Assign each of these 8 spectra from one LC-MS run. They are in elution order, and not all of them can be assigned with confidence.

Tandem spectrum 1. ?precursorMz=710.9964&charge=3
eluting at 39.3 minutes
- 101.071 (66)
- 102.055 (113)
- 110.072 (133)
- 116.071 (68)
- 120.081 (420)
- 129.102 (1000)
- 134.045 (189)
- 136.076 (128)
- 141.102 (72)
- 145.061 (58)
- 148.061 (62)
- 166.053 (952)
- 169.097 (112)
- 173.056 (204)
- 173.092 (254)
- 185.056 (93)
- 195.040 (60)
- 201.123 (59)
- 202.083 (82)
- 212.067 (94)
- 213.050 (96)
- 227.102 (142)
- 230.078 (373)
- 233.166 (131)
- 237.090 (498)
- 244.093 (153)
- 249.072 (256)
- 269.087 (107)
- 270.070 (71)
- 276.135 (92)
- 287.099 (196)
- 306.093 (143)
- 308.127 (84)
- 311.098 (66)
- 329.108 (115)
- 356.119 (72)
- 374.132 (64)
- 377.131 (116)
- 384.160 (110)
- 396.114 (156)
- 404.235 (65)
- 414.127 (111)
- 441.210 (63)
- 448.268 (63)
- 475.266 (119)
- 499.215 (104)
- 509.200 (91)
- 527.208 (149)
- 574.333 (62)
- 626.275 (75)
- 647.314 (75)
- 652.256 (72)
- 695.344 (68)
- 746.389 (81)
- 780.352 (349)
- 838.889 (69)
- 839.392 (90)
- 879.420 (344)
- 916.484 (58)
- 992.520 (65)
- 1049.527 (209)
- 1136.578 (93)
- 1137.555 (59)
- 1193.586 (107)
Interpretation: FLKAGDSDGDGKIGADEFAAM[Oxidation]
Estimated probability: 60%
Not ruled out: something else (prob. 40%)
Measured neutral mass: 2129.967 Da
Peak labels: y_1 (166.053); y_2 (237.090); Imm-F (120.081); y_2-CH4SO (173.092); internal AGD (244.093); a_2 (233.166); Imm-E (102.055); b_17++ 13C (839.392); y_3 (308.127); b_17++ (838.889)
Likely also present: DNGSGLVKAGFAGDD (2+), giving y_1 (134.045); b_2 (230.078); y_2 (249.072); b_3 (287.099); y_3 (306.093); b_4 (374.132); y_4 (377.131); y_7 (652.256); y_8 (780.352); y_9 (879.420); y_11 (1049.527); y_13 (1193.586)

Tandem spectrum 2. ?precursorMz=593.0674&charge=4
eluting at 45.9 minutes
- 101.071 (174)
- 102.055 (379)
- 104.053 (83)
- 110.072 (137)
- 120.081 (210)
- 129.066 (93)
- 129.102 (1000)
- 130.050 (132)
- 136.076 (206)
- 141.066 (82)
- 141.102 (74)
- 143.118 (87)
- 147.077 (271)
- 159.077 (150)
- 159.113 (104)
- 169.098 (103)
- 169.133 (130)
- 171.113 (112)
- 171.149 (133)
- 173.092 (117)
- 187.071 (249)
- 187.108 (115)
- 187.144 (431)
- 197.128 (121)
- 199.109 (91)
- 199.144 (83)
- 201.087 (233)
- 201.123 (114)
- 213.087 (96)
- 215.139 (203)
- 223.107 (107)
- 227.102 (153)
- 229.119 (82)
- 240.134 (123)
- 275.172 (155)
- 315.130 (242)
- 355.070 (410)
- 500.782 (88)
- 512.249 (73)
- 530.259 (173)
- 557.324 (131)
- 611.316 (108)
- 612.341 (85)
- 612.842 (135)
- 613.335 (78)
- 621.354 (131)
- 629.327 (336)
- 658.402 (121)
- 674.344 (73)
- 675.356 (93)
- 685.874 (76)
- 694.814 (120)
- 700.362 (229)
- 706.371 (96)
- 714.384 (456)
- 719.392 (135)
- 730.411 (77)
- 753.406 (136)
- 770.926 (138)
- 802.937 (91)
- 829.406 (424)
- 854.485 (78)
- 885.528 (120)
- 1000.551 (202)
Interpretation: KQADSVAELGEQIDNLQRVKQ
Estimated probability: 99%
Not ruled out: nothing close
PTMs: none
Theoretical neutral mass: 2368.2347 Da
Measured neutral mass: 2368.240 Da
Residues whose order the peaks leave open: K1-S5, N15-L16, Q17-V19
Peak labels: y_12++ (714.384); b_8 (829.406); Imm-E (102.055); b_6 (629.327); y_1 (147.077); internal QAD (315.130); b_7 (700.362); b_2-H2O++ (120.081); y_8 (1000.551); Imm-Q (101.071); b_5 (530.259); y_2 (275.172); y_13++ (770.926); y_10-NH3++ (612.842); y_1-NH3 (130.050); y_10++ (621.354); y_9++ (557.324); b_2-NH3 (240.134); y_5 (658.402); y_7 (885.528); b_6-H2O (611.316); y_1-H2O (129.066); y_8++ (500.782); y_10-H2O++ (612.341); y_11++ (685.874); b_5-H2O (512.249)

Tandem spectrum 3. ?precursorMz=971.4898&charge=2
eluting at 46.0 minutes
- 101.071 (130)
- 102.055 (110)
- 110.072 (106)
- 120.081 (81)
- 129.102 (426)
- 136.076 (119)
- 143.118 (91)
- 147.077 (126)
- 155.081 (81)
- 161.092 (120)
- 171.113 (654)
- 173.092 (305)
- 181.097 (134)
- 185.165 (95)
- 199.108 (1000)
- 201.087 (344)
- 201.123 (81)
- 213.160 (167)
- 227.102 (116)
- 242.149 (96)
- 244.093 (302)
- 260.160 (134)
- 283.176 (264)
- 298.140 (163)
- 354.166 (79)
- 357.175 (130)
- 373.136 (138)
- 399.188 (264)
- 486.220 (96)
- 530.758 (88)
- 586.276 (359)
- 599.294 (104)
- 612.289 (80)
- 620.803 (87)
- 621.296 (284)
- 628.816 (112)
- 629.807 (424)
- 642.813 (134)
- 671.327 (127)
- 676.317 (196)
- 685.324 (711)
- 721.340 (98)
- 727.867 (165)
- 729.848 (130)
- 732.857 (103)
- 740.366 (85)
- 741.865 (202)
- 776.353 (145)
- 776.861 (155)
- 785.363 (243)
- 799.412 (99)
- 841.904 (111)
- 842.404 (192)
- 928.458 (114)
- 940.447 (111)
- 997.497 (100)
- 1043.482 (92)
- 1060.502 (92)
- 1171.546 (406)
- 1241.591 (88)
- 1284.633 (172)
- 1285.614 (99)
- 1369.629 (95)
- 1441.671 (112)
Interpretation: AEPTPGKMQGSLEDQIVAA
Estimated probability: 99%
Not ruled out: nothing close
PTMs: none
Theoretical neutral mass: 1940.9513 Da
Measured neutral mass: 1940.965 Da
Residues whose order the peaks leave open: A1-E2, P5-Q9, G10-L12, E13-D14
Peak labels: b_2 (201.087); a_2 (173.092); internal PGK (283.176); b_4 (399.188); b_15++ (785.363); b_16++ 13C (842.404); b_3 (298.140); b_15-NH3++ (776.861); b_15-H2O++ (776.353); internal EDQ (373.136); y_3 (260.160); internal DQI (357.175); Imm-Q (101.071); y_2 (161.092); y_9-NH3 (928.458); b_14 (1441.671); b_16++ (841.904); b_9 (940.447); Imm-E (102.055); b_12++ (599.294); b_14++ (721.340); internal LEDQ (486.220); y_3-H2O (242.149)

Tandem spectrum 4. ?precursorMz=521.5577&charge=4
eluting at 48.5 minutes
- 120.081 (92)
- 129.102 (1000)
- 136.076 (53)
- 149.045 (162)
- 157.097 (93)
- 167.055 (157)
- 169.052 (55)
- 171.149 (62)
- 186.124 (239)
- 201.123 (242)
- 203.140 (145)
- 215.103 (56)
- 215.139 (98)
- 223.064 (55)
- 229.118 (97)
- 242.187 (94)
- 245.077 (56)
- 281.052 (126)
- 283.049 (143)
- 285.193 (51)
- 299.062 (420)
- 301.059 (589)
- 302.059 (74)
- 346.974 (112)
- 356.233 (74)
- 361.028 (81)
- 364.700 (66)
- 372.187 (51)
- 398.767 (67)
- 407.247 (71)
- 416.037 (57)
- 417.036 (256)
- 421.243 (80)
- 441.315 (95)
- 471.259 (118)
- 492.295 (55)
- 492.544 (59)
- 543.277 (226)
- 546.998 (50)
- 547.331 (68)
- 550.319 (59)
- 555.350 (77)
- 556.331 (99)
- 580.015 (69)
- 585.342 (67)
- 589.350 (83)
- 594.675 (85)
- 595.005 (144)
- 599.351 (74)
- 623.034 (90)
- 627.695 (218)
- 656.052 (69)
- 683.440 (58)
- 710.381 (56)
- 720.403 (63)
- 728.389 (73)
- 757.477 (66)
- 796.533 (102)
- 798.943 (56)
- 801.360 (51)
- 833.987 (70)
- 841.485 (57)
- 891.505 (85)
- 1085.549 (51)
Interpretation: VGKADKEIEDLKIKVVDLA
Estimated probability: 99%
Not ruled out: nothing close
PTMs: none
Theoretical neutral mass: 2082.1936 Da
Measured neutral mass: 2082.202 Da
Residues whose order the peaks leave open: V1-G2, E9-D10, L11-K12, K14-V15, L18-A19
Peak labels: a_2 (129.102); b_10++ (543.277); b_17+++ (627.695); y_2 (203.140); b_5 (471.259); b_15+++ (556.331); b_2 (157.097); y_16-NH3++ (891.505); b_16+++ (589.350); b_8++ (421.243); b_6 (599.351); b_4 (356.233); b_7 (728.389); b_15++ (833.987); b_7++ (364.700); y_7 (757.477); b_13++ (720.403); b_8 (841.485); b_7-H2O (710.381); internal GKAD (372.187); b_10 (1085.549); b_3 (285.193)

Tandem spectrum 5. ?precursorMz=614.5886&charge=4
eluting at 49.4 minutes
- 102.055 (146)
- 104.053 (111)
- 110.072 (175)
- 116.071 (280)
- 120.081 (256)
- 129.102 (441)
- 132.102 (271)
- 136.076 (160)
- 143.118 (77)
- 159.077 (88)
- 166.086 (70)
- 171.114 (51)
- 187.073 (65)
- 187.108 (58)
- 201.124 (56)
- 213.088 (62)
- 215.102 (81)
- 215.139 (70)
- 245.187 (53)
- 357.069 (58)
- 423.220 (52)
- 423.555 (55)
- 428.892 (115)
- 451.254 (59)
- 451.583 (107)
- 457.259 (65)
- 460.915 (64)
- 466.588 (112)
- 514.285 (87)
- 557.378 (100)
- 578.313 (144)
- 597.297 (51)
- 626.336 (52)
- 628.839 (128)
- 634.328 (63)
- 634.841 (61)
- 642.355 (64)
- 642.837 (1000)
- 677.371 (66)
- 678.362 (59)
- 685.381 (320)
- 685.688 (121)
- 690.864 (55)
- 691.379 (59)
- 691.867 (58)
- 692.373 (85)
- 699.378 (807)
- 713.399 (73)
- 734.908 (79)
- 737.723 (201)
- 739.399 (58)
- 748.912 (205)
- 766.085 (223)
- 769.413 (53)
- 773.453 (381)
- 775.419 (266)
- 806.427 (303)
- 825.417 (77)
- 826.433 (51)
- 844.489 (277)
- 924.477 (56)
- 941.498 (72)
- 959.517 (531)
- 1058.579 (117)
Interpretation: TERGRKVAEQELVDASERVGLL
Estimated probability: 99%
Not ruled out: nothing close
PTMs: none
Theoretical neutral mass: 2454.3190 Da
Measured neutral mass: 2454.325 Da
Residues whose order the peaks leave open: T1-E9, S16-E17, V19-G20
Peak labels: b_11++ (642.837); b_12++ (699.378); y_9 (959.517); y_7 (773.453); b_14++ (806.427); y_8 (844.489); y_1 (132.102); b_21+++ (775.419); b_13++ (748.912); b_20+++ (737.723); Imm-E (102.055); b_10++ (578.313); b_18+++ (685.688); y_10 (1058.579); b_11+++ (428.892); b_12+++ (466.588); y_5 (557.378); internal AS (159.077); b_9++ (514.285); internal VD (215.102); internal VA-CO (143.118); y_9-H2O (941.498); internal DA (187.073); b_11-NH3++ (634.328); b_2-H2O (213.088); internal VD-CO (187.108); b_12-NH3++ (690.864); y_2 (245.187); internal VA (171.114)

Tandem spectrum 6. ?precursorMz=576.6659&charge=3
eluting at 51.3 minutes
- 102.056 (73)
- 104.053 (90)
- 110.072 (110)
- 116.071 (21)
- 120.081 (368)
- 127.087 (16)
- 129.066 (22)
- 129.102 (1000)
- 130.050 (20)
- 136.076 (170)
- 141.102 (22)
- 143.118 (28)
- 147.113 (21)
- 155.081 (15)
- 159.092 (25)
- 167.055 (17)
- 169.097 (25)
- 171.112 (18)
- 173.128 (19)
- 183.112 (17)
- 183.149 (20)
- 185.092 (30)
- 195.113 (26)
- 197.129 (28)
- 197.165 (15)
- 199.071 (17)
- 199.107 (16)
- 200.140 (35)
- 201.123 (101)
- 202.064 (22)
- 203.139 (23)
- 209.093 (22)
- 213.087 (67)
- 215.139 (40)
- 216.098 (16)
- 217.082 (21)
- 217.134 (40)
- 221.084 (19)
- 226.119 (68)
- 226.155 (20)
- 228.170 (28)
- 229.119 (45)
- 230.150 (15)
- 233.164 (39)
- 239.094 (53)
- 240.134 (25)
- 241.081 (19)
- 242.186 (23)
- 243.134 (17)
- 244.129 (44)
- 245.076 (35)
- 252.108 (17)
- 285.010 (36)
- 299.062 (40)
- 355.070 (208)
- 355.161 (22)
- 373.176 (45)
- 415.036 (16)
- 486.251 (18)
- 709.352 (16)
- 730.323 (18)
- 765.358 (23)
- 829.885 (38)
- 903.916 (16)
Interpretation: DKEIEDLKIKVVDLA
Estimated probability: 90%
Not ruled out: nothing close
PTMs: none
Theoretical neutral mass: 1726.9717 Da
Measured neutral mass: 1726.976 Da
Residues whose order the peaks leave open: D1-K2, E5-D6, L7-D13, L14-A15
Peak labels: Imm-E (102.056); b_2-H2O (226.119); b_3 (373.176); b_2 (244.129); y_2 (203.139); b_3-H2O (355.161); b_6 (730.323); b_4 (486.251)

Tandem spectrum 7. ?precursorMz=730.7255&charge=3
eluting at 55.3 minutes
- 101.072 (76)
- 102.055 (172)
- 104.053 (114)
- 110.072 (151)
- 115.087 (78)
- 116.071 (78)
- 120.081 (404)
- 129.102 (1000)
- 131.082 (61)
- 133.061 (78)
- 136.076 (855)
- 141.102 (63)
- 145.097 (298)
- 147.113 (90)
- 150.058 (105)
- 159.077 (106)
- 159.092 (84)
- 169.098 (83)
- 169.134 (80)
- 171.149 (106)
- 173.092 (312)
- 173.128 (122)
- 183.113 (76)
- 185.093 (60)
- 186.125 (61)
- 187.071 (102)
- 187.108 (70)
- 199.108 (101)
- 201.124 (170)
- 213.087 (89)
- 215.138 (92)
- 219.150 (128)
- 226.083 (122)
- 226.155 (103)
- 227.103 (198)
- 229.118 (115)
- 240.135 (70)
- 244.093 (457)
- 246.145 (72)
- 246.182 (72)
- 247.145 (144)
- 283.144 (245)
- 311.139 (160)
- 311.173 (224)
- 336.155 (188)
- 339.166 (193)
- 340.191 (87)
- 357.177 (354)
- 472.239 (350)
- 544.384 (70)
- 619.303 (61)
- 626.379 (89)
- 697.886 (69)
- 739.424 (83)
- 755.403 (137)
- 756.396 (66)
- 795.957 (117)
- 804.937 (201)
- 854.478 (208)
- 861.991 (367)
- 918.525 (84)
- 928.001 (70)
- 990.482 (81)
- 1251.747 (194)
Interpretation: TAYFVVDADEMYLKGKLVK
Estimated probability: 99%
Not ruled out: nothing close
PTMs: none
Theoretical neutral mass: 2189.1442 Da
Measured neutral mass: 2189.155 Da
Residues whose order the peaks leave open: T1-A2, A8-K14, G15-L17
Peak labels: y_1-H2O (129.102); Imm-Y (136.076); Imm-F (120.081); b_2 (173.092); a_2 (145.097); y_15++ (854.478); y_14++ (804.937); b_3 (336.155); Imm-E (102.055); y_13++ (755.403); Imm-M (104.053); y_1 (147.113); y_2 (246.182); y_16++ (928.001); y_5 (544.384); y_12++ (697.886)

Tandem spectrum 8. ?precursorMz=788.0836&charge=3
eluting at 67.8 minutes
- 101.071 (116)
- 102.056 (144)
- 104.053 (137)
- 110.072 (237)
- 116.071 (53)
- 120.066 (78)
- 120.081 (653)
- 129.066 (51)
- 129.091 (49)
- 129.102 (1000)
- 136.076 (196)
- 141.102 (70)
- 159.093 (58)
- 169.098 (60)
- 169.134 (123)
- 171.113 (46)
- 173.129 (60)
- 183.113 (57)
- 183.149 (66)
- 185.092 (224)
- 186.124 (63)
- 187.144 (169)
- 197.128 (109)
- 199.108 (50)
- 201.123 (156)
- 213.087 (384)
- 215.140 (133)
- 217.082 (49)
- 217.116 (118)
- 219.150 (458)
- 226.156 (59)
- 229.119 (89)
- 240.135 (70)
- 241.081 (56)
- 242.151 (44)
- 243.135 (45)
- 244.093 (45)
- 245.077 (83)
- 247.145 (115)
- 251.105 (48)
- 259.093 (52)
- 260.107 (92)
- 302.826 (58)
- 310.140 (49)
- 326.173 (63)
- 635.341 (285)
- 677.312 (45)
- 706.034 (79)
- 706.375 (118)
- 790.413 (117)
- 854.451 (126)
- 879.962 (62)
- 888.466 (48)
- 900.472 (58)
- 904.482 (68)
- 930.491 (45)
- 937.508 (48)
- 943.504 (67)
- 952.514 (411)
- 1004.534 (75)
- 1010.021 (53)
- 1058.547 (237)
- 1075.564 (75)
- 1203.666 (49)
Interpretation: FVPDPVEEFVKATIISRDGDK
Estimated probability: 90%
Not ruled out: nothing close
PTMs: none
Theoretical neutral mass: 2361.2216 Da
Measured neutral mass: 2361.229 Da
Residues whose order the peaks leave open: F1-V2, P5-V6, E7-V10, T13-I14, S16-K21
Peak labels: y_1-H2O (129.102); Imm-F (120.081); a_2 (219.150); y_17++ (952.514); b_11-H2O++ (635.341); y_19++ (1058.547); Imm-E (102.056); y_15++ (854.451); y_7 (790.413); b_2 (247.145); y_19+++ (706.034); y_10 (1075.564); y_9 (1004.534); y_17-H2O++ (943.504); internal PVE (326.173); y_18++ (1010.021); y_11 (1203.666); internal PDP (310.140); y_6 (677.312)

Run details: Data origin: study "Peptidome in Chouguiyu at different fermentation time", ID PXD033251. Derived from Siniperca chuatsi. Conditions of this sample: material: fermented fish (Chouguiyu); treatment: spontaneous fermentation; time: 8 days fermentation; extract: peptide extract (0.01 M HCl, ethanol deproteinised). The peptides were not produced by a protease digestion step. Instrument and fragmentation method: Q Exactive HF, HCD.